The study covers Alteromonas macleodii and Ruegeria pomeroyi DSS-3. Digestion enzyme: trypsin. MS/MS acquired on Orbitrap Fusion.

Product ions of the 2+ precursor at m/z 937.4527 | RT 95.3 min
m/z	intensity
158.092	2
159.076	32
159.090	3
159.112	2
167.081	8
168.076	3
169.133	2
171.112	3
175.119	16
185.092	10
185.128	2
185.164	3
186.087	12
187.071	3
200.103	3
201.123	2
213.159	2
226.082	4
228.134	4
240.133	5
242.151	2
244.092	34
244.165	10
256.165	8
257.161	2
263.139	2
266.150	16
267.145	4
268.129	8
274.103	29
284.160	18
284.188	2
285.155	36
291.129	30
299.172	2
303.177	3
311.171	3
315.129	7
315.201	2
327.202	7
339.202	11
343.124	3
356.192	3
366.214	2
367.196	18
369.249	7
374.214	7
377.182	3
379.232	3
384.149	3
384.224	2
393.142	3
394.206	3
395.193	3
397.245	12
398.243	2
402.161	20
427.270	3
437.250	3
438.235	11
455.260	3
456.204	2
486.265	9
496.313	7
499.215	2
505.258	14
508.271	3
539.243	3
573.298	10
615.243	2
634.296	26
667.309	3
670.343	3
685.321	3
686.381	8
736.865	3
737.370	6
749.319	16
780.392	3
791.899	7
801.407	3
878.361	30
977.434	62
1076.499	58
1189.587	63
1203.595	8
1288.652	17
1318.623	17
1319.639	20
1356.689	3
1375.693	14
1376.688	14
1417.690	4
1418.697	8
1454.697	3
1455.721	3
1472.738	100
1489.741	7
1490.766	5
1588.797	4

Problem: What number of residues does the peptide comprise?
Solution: It contains 17 residues.

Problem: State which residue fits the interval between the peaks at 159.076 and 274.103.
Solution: Spacing 115.027 -> aspartate (D), residue mass 115.027.

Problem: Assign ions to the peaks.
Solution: {"158.092": "y1-NH3", "159.076": "b2", "167.081": "int PS-H2O", "175.119": "y1", "185.092": "int PS", "185.164": "int VL-CO", "187.071": "int AD", "200.103": "int AQ", "213.159": "int VL", "244.092": "int DQ", "266.150": "int PSV-H2O", "274.103": "b3", "284.160": "int PSV", "303.177": "y2", "315.129": "int ADQ", "374.214": "y3", "384.149": "b4-H2O", "397.245": "int PSVL", "402.161": "b4", "496.313": "int PSVLV", "499.215": "b5", "505.258": "y4", "634.296": "y5", "667.309": "b7-H2O", "749.319": "y6", "780.392": "b8-H2O", "791.899": "y14-H2O²⁺", "878.361": "y7", "977.434": "y8", "1076.499": "y9", "1189.587": "y10", "1288.652": "y11", "1375.693": "y12", "1376.688": "y12 isotope", "1455.721": "y13-NH3", "1472.738": "y13"}

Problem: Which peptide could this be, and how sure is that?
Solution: SADQPSVLVVEDEMAQR
Confidence: 99%
Probably mixed in: QGVVAVNGTMLDLSGNAPK (2+, m/z 935.98): b2 186.087, y2 244.165, b3 285.155, y3 315.201, b4 384.224, b5 455.260, y5 486.265, y6 573.298, y7 686.381, y8 801.407, y12 1203.595